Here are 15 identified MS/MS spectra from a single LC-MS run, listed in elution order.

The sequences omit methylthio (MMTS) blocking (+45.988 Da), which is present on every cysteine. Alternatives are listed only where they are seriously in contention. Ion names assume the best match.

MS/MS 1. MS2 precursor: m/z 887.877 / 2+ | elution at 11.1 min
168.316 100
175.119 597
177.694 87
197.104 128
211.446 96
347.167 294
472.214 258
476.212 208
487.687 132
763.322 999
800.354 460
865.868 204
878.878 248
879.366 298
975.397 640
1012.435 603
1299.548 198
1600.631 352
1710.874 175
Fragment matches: y1+ at 175.119 | y3+ at 347.167 | y4+ at 476.212 | y7+ at 763.322 | y9+ at 975.397 | b4+ at 472.214 | b7+ at 800.354 | b9+ at 1012.435 | b12+ at 1299.548 | b15+ at 1600.631 | b2-NH3+ at 197.104 | parent-H2O++ at 878.878 | parent-NH3++ at 879.366
Candidate sequences:
1. GREEQAEPDGTEEGDR, highly likely
Chemical formula: C68H107N23O33; Backbone bonds with an ion: 6 of 15; Precursor neutral mass: 1773.739 Da; Order taken from the database: G1-E4, Q5-E7, P8-D9, G10-E12, G14-D15

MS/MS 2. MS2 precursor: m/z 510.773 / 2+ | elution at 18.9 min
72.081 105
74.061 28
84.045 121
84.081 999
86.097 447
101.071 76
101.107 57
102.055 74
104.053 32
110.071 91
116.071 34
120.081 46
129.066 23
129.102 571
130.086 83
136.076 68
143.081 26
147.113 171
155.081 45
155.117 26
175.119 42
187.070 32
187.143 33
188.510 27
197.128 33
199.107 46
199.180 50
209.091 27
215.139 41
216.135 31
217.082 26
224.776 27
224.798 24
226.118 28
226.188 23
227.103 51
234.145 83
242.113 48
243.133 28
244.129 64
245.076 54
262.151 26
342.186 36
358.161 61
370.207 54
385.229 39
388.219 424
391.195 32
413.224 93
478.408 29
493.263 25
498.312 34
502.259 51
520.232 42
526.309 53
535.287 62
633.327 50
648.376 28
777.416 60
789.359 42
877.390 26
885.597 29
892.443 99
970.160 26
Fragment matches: y1+ at 147.113 | y2+ at 234.145 | y4+ at 388.219 | y5+ at 535.287 | y6+ at 648.376 | y7+ at 777.416 | y8+ at 892.443 | b2+ at 244.129 | b5+ at 633.327 | y1-H2O+ at 129.102 | y1-NH3+ at 130.086 | y4-H2O+ at 370.207 | b2-H2O+ at 226.118 | b2-NH3+ at 227.103 | a1+ at 101.107 | a2+ at 216.135 | parent-NH3++ at 502.259 | int(PGS) at 242.113 | int(DEL) at 358.161 | imm E-H2O at 84.045 | imm K-NH3 at 84.081 | imm L/I at 86.097 | imm E at 102.055 | imm F at 120.081
Candidate sequences:
1. KDELFPGSK, almost certain
Chemical formula: C46H73N11O15; Backbone bonds with an ion: 7 of 8; Precursor neutral mass: 1019.531 Da; Order taken from the database: P6-G7

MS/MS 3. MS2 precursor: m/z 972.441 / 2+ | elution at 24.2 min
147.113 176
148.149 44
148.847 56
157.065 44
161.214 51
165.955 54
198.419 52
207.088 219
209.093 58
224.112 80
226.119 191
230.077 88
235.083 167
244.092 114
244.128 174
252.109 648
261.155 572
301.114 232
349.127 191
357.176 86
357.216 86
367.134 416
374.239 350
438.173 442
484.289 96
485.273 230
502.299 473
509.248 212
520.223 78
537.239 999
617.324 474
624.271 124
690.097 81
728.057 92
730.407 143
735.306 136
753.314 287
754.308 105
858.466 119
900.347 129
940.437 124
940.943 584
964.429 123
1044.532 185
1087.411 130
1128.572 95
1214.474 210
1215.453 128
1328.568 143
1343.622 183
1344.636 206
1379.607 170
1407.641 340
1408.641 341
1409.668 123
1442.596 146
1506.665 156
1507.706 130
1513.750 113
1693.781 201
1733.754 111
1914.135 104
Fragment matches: y1+ at 147.113 | y2+ at 261.155 | y3+ at 374.239 | y4+ at 502.299 | y5+ at 617.324 | y6+ at 730.407 | y7+ at 858.466 | y9+ at 1044.532 | y12+ at 1407.641 | b2+ at 252.109 | b3+ at 367.134 | b4+ at 438.173 | b5+ at 537.239 | b6+ at 624.271 | b7+ at 753.314 | b8+ at 900.347 | b11+ at 1214.474 | b13+ at 1442.596 | y2-NH3+ at 244.128 | y3-NH3+ at 357.216 | y4-H2O+ at 484.289 | y4-NH3+ at 485.273 | y14-CH4SO+ at 1513.750 | b2-NH3+ at 235.083 | b3-H2O+ at 349.127 | b7-H2O+ at 735.306 | a2+ at 224.112 | a5+ at 509.248 | parent-CH4SO++ at 940.437 | int(ND) at 230.077 | int(DQ) at 244.092 | int(NDA) at 301.114 | int(QID) at 357.176 | y12+ isotope at 1408.641
Candidate sequences:
1. HNDAVSEM[+15.9949]GEQIDQLNK, almost certain
Chemical formula: C78H126N24O32S; Backbone bonds with an ion: 14 of 16; Precursor neutral mass: 1942.867 Da; Order taken from the database: H1-N2, G9-E10

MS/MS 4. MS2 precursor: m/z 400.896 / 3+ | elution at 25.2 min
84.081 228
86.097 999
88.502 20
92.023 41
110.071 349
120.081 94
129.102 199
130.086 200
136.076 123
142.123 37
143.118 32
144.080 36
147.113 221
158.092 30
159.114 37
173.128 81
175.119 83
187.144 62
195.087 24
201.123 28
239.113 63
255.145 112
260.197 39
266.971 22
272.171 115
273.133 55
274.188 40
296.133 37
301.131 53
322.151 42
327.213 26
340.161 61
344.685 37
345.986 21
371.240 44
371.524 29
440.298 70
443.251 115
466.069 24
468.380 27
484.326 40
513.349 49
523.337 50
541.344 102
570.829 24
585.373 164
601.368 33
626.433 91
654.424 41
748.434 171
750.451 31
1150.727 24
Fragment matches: y1+ at 175.119 | y2+ at 272.171 | y3+ at 371.240 | y4+ at 484.326 | y5+ at 585.373 | y6+ at 748.434 | y7++ at 443.251 | y1-NH3+ at 158.092 | y2-NH3+ at 255.145 | a2+ at 187.144 | int(TH) at 239.113 | int(HY-CO) at 273.133 | int(HY) at 301.131 | int(TTH-H2O) at 322.151 | int(TTH) at 340.161 | imm L/I at 86.097 | imm H at 110.071 | imm Y at 136.076
Candidate sequences:
1. ITTHYTIVPR, almost certain
Chemical formula: C55H89N15O15; Backbone bonds with an ion: 7 of 9; Precursor neutral mass: 1199.666 Da; Order taken from the database: I1-T3

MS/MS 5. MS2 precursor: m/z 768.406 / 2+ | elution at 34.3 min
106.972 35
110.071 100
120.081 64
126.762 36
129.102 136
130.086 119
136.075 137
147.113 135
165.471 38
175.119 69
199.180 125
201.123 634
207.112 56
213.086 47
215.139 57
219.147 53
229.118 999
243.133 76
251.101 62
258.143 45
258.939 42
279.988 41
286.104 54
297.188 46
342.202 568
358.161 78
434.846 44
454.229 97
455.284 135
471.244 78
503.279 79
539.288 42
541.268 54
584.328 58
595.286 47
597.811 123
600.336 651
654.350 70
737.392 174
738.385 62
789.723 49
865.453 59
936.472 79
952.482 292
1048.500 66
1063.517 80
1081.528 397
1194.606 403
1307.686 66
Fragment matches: y1+ at 147.113 | y5+ at 503.279 | y6+ at 600.336 | y7+ at 737.392 | y8+ at 865.453 | y9+ at 952.482 | y10+ at 1081.528 | y10++ at 541.268 | y11+ at 1194.606 | y11++ at 597.811 | y12+ at 1307.686 | y12++ at 654.350 | b2+ at 229.118 | b3+ at 342.202 | b4+ at 455.284 | b5+ at 584.328 | b8+ at 936.472 | y1-H2O+ at 129.102 | y1-NH3+ at 130.086 | y2-H2O+ at 258.143 | y10-H2O+ at 1063.517 | a2+ at 201.123 | int(LE-CO) at 215.139 | int(LE) at 243.133 | int(PGGLE) at 454.229 | imm H at 110.071
Candidate sequences:
1. DLILESQHPGGLEK, almost certain
Chemical formula: C67H110N18O23; Backbone bonds with an ion: 9 of 13; Precursor neutral mass: 1534.797 Da; Order taken from the database: D1-L2, G10-E13

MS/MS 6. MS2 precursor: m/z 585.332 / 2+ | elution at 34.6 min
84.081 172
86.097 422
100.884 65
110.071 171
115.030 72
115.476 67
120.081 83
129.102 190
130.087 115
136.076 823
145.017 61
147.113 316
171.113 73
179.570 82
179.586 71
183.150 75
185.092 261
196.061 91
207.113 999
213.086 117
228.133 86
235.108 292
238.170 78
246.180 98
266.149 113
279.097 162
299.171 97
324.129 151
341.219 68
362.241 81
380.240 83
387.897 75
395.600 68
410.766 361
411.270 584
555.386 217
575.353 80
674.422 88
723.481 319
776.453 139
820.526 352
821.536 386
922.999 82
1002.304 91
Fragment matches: y1+ at 147.113 | y2+ at 246.180 | y5+ at 555.386 | y7+ at 723.481 | y7++ at 362.241 | y8+ at 820.526 | y8++ at 410.766 | b2+ at 235.108 | y1-H2O+ at 129.102 | y1-NH3+ at 130.087 | a2+ at 207.113 | int(DP-CO) at 185.092 | int(DP) at 213.086 | int(PPA) at 266.149 | int(YD) at 279.097 | int(PPAPIV) at 575.353 | imm K-NH3 at 84.081 | imm L/I at 86.097 | imm Y at 136.076
Candidate sequences:
1. AYDPPAPIVVK, almost certain
Chemical formula: C56H88N12O15; Backbone bonds with an ion: 6 of 10; Precursor neutral mass: 1168.649 Da; Order taken from the database: A1-Y2, P5-A6, P7-V9

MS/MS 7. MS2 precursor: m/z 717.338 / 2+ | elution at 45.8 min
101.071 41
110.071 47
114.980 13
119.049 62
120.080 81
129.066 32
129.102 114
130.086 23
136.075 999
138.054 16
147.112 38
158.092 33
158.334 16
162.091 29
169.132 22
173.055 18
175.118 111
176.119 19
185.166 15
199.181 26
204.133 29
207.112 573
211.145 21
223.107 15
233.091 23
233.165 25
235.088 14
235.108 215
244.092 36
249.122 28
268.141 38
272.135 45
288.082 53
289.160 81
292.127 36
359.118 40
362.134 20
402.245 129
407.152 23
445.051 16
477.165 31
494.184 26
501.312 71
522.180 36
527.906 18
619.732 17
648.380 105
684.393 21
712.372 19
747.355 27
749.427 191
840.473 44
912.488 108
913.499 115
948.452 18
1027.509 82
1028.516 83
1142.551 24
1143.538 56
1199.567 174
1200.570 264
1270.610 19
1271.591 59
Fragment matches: y1+ at 175.118 | y2+ at 289.160 | y3+ at 402.245 | y4+ at 501.312 | y5+ at 648.380 | y6+ at 749.427 | y7+ at 912.488 | y8+ at 1027.509 | y9+ at 1142.551 | y10+ at 1199.567 | y11+ at 1270.610 | b2+ at 235.108 | b3+ at 292.127 | b4+ at 407.152 | b5+ at 522.180 | y1-NH3+ at 158.092 | y2-NH3+ at 272.135 | a2+ at 207.112 | a5+ at 494.184 | int(AG-CO) at 101.071 | int(AG) at 129.066 | int(GD) at 173.055 | int(AGD) at 244.092 | int(TF) at 249.122 | int(GDD) at 288.082 | int(AGDD) at 359.118 | imm F at 120.080 | imm Y at 136.075 | y1+ isotope at 176.119 | y7+ isotope at 913.499 | y8+ isotope at 1028.516
Candidate sequences:
1. YAGDDYTFVINR, almost certain
Chemical formula: C65H92N16O21; Backbone bonds with an ion: 11 of 11; Precursor neutral mass: 1432.661 Da; Order taken from the database: none

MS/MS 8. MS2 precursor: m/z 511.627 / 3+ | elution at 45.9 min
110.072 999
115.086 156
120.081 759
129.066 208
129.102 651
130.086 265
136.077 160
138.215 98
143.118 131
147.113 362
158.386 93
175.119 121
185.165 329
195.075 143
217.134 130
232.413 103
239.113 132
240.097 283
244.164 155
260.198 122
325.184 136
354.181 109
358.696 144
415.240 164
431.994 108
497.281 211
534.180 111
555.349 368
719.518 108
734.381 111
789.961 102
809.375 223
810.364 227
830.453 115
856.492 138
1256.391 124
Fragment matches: y1+ at 147.113 | y2+ at 260.198 | y5+ at 555.349 | y8+ at 856.492 | y9++ at 497.281 | y1-H2O+ at 129.102 | y1-NH3+ at 130.086 | b2-H2O+ at 239.113 | b2-NH3+ at 240.097 | b7-H2O++ at 358.696 | b8-NH3+ at 830.453 | b8-H2O++ at 415.240 | imm H at 110.072
Candidate sequences:
1. QQLGIHGLMPPTIK, highly likely
Chemical formula: C69H117N19O18S; Backbone bonds with an ion: 5 of 13; Precursor neutral mass: 1531.859 Da; Order taken from the database: Q1-I5, G7-M9, P10-T12

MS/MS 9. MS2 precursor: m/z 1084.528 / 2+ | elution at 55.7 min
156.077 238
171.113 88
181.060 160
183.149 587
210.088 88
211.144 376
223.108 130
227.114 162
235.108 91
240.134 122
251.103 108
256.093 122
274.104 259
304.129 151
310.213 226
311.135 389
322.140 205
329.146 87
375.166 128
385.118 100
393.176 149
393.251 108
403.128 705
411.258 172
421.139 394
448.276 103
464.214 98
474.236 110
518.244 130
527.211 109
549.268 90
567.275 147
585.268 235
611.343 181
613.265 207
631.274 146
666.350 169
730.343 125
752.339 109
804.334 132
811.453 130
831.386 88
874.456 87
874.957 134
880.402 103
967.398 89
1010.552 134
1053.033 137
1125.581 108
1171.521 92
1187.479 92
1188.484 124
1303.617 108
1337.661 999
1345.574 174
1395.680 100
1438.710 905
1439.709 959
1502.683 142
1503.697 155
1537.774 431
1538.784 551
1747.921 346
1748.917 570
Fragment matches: y4+ at 448.276 | y5+ at 611.343 | y7+ at 811.453 | y9+ at 1010.552 | y10+ at 1125.581 | y12+ at 1337.661 | y13+ at 1438.710 | y14+ at 1537.774 | y16+ at 1747.921 | y16++ at 874.456 | b3+ at 274.104 | b4+ at 421.139 | b6+ at 631.274 | b7+ at 730.343 | b8+ at 831.386 | b3-H2O+ at 256.093 | b4-H2O+ at 403.128 | b6-CH4SO+ at 567.275 | b6-H2O+ at 613.265 | b7-CH4SO+ at 666.350 | int(PIV) at 310.213 | int(PIVT) at 411.258 | int(PDDAQ) at 527.211 | y16++ isotope at 874.957 | y13+ isotope at 1439.709 | y14+ isotope at 1538.784 | y16+ isotope at 1748.917
Candidate sequences:
1. ESGM[+15.9949]PIVTPDDAQSLYSTLK, almost certain
Chemical formula: C93H150N22O35S; Backbone bonds with an ion: 10 of 19; Precursor neutral mass: 2167.041 Da; Order taken from the database: E1-G3, P5-I6, P9-D10, A12-Q13, S14-L15, S17-K20

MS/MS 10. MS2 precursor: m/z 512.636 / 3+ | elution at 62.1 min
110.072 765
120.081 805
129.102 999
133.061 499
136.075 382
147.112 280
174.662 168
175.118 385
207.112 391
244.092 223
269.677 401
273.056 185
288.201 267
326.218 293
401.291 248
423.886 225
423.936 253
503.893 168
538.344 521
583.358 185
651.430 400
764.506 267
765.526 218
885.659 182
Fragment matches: y1+ at 175.118 | y2+ at 288.201 | y3+ at 401.291 | y4+ at 538.344 | y4++ at 269.677 | y5+ at 651.430 | y5++ at 326.218 | y6+ at 764.506 | b2+ at 244.092 | imm H at 110.072
Candidate sequences:
1. DQKVDSVILHILR, almost certain
Chemical formula: C68H118N20O20; Backbone bonds with an ion: 7 of 12; Precursor neutral mass: 1534.886 Da; Order taken from the database: D1-Q2, K3-V7

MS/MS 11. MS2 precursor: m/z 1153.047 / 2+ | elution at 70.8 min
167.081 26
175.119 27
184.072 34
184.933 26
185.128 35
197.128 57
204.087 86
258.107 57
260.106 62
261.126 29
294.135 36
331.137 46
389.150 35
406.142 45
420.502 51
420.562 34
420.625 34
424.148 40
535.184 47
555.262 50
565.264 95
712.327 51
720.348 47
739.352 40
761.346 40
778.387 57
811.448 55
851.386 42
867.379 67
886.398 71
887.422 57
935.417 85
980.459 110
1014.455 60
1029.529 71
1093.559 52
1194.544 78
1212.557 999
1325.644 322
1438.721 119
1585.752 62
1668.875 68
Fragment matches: y5+ at 565.264 | y6+ at 712.327 | y8+ at 886.398 | y10+ at 1014.455 | y12+ at 1212.557 | y13+ at 1325.644 | y14+ at 1438.721 | y15+ at 1585.752 | b2+ at 185.128 | b6+ at 720.348 | b7+ at 867.379 | b8+ at 980.459 | b9+ at 1093.559 | y2-NH3+ at 261.126 | y12-H2O+ at 1194.544 | b5-H2O+ at 555.262 | int(QE) at 258.107 | int(MQ) at 260.106 | int(MQE) at 389.150
Candidate sequences:
1. LAMQEFM[+15.9949]ILPTGASSFSEAMK, highly likely
Chemical formula: C101H161N23O32S3; Backbone bonds with an ion: 9 of 20; Precursor neutral mass: 2304.079 Da; Order taken from the database: L1-A2, M3-F6, P10-T11, G12-A13, S17-K21

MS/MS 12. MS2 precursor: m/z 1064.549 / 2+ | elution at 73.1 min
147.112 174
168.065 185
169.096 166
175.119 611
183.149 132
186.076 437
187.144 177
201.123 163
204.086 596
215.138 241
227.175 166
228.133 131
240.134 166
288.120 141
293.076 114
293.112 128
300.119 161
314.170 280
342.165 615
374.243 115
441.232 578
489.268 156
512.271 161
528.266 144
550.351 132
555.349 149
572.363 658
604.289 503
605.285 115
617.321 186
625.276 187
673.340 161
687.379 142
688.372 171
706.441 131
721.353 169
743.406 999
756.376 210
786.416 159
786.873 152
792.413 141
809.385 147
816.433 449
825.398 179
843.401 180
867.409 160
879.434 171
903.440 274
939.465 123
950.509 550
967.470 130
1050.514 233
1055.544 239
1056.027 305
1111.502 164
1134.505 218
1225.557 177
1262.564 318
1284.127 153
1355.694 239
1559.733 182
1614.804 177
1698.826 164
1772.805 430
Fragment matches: y1+ at 175.119 | y4+ at 572.363 | y6+ at 816.433 | y12++ at 743.406 | y16++ at 950.509 | b3+ at 342.165 | b4+ at 441.232 | b5+ at 528.266 | b7+ at 756.376 | b8+ at 843.401 | y11-NH3+ at 1355.694 | b6-H2O+ at 625.276 | b8-H2O+ at 825.398 | a3+ at 314.170 | parent-H2O++ at 1055.544 | parent-NH3++ at 1056.027 | int(IS) at 201.123 | int(II) at 227.175
Candidate sequences:
1. [+42.0106]-ADIVSDISIIQDEDQLRR, almost certain
Chemical formula: C89H150N26O34; Backbone bonds with an ion: 10 of 17; Precursor neutral mass: 2127.083 Da; Order taken from the database: A1-D2, I9-D12, E13-D14, Q15-R17

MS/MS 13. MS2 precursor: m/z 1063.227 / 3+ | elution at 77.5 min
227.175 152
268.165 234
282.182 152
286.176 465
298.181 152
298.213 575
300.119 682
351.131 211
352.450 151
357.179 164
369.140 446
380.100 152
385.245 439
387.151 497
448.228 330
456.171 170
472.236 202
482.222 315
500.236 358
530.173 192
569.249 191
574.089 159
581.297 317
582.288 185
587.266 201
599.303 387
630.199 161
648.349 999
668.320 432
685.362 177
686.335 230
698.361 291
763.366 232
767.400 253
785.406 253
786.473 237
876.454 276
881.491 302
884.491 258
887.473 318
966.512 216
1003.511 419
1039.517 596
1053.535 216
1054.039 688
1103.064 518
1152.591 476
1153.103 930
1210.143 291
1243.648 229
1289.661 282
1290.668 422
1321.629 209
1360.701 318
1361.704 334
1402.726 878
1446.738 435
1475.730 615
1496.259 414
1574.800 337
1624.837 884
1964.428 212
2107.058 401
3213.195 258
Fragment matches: y3+ at 448.228 | y5+ at 648.349 | y6+ at 763.366 | y7+ at 876.454 | y8+ at 1039.517 | y9+ at 1152.591 | y10+ at 1289.661 | y11+ at 1360.701 | y15++ at 887.473 | y19++ at 1053.535 | y20++ at 1103.064 | b3+ at 298.213 | b4+ at 385.245 | y23-H2O++ at 1243.648 | b27-H2O++ at 1361.704 | int(VVS-H2O) at 268.165 | int(VVS) at 286.176 | int(SPD) at 300.119 | int(SPDS) at 387.151 | int(PDSSI) at 500.236 | int(PDSSIV) at 599.303 | y10+ isotope at 1290.668
Candidate sequences:
1. VVVSPDSSIVVTGSSSLVNAHLYLDSISWR, highly likely
Chemical formula: C142H227N37O46; Backbone bonds with an ion: 13 of 29; Precursor neutral mass: 3186.659 Da; Order taken from the database: P5-V10, T12-S15, S16-N19, S26-I27, S28-R30

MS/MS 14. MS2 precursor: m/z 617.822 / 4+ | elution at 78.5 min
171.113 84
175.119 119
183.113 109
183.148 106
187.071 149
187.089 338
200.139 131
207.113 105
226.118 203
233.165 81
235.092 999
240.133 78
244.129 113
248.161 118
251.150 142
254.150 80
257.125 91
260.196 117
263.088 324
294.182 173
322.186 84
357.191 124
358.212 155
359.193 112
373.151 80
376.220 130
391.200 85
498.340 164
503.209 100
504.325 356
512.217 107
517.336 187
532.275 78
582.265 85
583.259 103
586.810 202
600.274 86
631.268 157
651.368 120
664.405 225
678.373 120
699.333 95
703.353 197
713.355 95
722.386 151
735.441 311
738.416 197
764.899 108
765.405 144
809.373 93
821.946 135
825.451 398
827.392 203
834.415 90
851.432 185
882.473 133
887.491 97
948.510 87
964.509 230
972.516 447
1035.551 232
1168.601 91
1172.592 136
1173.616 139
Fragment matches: y2+ at 248.161 | y3+ at 376.220 | y6+ at 722.386 | y7+ at 851.432 | y8+ at 964.509 | y9+ at 1035.551 | y10++ at 586.810 | y13++ at 764.899 | b7+ at 631.268 | b9+ at 827.392 | y3-H2O+ at 358.212 | y3-NH3+ at 359.193 | y4-NH3++ at 244.129 | b9-H2O+ at 809.373 | int(GPV) at 254.150 | int(LHA) at 322.186 | int(LGW) at 357.191 | y13++ isotope at 765.405
Candidate sequences:
1. GASDDKGPVLGWLHAIEAFQQTK, highly likely
Chemical formula: C111H170N30O34; Backbone bonds with an ion: 10 of 22; Precursor neutral mass: 2467.259 Da; Order taken from the database: G1-G7, P8-V9, G11-L13, A18-Q20, T22-K23

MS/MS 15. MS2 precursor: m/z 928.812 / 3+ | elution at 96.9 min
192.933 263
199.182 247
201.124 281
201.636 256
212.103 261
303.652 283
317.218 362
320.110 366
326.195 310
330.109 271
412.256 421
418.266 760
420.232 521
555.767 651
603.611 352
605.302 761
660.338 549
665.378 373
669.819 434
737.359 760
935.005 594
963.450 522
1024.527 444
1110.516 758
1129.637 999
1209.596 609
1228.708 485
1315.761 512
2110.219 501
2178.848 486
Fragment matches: y3+ at 317.218 | y4+ at 418.266 | y10+ at 1129.637 | y11+ at 1228.708 | y12+ at 1315.761 | y18++ at 1024.527 | b8+ at 737.359 | b10+ at 963.450 | b11+ at 1110.516 | b11++ at 555.767 | b12+ at 1209.596 | b12++ at 605.302 | b13++ at 669.819 | y4-NH3++ at 201.124 | b3-H2O+ at 212.103
Candidate sequences:
1. SAAIHADAPEFVEMSVEQEILVTGIK, highly likely
Chemical formula: C123H198N30O41S; Backbone bonds with an ion: 10 of 25; Precursor neutral mass: 2783.414 Da; Order taken from the database: S1-A8, P9-E10, E17-V22, G24-K26

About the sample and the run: The sample was sourced from Diaphorina citri. The study compares protein profiles of blue and non-blue (gray and yellow) color morphs of the Asian citrus psyllid, which differ in flight capacity and in how efficiently they transmit the Huanglongbing-associated bacterium. It also asks how infection with that bacterium changes the abundance of immunity-related proteins in each morph. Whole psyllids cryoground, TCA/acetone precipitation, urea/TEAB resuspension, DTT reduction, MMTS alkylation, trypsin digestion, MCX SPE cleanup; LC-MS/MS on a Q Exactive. The proteins underwent trypsin digestion. Spectra from Q Exactive.